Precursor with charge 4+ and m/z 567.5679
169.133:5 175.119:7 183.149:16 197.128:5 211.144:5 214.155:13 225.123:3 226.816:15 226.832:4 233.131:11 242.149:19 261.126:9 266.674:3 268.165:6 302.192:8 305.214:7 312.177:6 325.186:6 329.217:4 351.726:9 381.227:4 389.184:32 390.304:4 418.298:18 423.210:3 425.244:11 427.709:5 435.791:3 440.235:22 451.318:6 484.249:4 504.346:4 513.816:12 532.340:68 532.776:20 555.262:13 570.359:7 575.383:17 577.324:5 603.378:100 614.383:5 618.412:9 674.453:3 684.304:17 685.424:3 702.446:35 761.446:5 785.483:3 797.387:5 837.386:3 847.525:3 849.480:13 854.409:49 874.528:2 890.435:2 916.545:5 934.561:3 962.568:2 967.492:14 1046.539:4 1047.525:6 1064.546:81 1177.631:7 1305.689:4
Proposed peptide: [+304.2071]-LNAVM[+15.9949]IQIPIGLEDQHR [0.99]
Molecular formula: C93[13C]7H168N26[15N]2O29S | Theoretical neutral mass: 2266.2428 Da | Mass error: -0.1 ppm | Share of listed intensity explained: 82% | Bond coverage: 16 of 16 | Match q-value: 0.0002 | From protein: Elongation factor G 2 (fusA2, Q6MP77) | Location: 160-176 | Residues whose order the peaks leave open: none
Peaks accounted for: 175.119 [y1], 183.149 [internal IP-CO], 211.144 [internal IP], 214.155 [internal IQ-CO], 233.131 [internal M[+15.9949]I-CO], 242.149 [internal IQ], 261.126 [internal M[+15.9949]I], 268.165 [internal PIG], 305.214 [cleaved tag], 312.177 [y2], 389.184 [internal M[+15.9949]IQ], 390.304 [a1], 418.298 [b1], 423.210 [y3-NH3], 427.709 [y7++], 440.235 [y3], 484.249 [y8++], 504.346 [a2], 532.340 [b2], 532.776 [y9++], 555.262 [y4], 575.383 [a3], 603.378 [b3], 674.453 [a4], 684.304 [y5], 685.424 [b4-NH3], 702.446 [b4], 785.483 [b5-CH4SO], 797.387 [y6], 837.386 [y7-NH3], 849.480 [b5], 854.409 [y7], 962.568 [b6], 967.492 [y8], 1046.539 [y9-H2O], 1047.525 [y9-NH3], 1064.546 [y9], 1177.631 [y10], 1305.689 [y11]

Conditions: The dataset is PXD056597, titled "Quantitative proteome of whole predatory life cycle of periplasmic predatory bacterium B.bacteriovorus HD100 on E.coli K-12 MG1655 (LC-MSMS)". The sample under study is from Bdellovibrio bacteriovorus HD100. The proteins had been digested by trypsin. What were the spectra measured on? Orbitrap Fusion Lumos.